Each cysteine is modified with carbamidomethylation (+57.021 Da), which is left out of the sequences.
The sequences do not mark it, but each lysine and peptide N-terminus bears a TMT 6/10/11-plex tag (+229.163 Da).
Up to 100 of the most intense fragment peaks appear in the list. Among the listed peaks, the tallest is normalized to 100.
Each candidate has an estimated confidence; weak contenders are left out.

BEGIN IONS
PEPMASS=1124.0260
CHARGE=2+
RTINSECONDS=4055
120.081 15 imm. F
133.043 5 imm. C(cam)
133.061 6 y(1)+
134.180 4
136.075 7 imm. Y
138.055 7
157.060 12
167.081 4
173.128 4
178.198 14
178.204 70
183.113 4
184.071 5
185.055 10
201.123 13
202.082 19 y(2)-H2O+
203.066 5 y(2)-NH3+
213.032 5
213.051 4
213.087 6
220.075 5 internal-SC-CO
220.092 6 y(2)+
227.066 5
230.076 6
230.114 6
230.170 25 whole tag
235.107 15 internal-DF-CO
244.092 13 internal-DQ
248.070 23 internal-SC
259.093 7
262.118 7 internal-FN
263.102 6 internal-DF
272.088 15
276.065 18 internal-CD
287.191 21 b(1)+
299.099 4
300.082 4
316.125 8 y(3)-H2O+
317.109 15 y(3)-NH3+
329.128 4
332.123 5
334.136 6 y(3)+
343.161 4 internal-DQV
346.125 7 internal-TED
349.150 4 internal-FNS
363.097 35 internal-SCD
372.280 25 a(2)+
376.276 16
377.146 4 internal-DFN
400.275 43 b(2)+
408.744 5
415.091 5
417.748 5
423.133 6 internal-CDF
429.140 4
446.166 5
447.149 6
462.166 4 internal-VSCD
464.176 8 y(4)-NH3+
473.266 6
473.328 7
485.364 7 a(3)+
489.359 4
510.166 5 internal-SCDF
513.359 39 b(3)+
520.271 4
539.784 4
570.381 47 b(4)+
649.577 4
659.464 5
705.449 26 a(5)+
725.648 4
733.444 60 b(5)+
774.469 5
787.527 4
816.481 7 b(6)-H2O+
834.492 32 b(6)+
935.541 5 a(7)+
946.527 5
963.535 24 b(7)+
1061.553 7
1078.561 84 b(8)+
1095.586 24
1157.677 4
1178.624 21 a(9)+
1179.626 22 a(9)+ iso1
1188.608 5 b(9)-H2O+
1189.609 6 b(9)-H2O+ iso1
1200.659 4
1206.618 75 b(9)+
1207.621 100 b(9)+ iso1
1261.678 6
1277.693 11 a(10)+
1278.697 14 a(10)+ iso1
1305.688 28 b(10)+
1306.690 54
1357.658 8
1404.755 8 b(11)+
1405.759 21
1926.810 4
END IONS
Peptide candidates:
#1 GILGYTEDQVVSCDFNSN [0.99]
Modified residues: only the fixed ones; Molecular formula: C93[13C]4H148N23[15N]O35S; Monoisotopic mass: 2246.0364 Da; Bonds covered: 14 of 17; Observed mass: 2246.037 Da; Cleavage: one end was not made by the enzyme; Residues the ladder does not order: S12-F15

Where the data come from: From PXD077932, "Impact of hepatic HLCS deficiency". The sample is from Mus musculus. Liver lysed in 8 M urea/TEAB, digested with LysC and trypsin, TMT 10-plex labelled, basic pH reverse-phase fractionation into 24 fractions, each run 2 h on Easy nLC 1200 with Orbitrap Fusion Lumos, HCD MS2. Conditions of this sample: run type: fraction series; material: liver; genotype: Hlcs floxed; time: 24 h fasted; tmt mix: eGFP-injected control and iCre-injected Hlcs liver knockout; fraction: 14. The proteins were cleaved with trypsin. Measured on Orbitrap Fusion Lumos (HCD).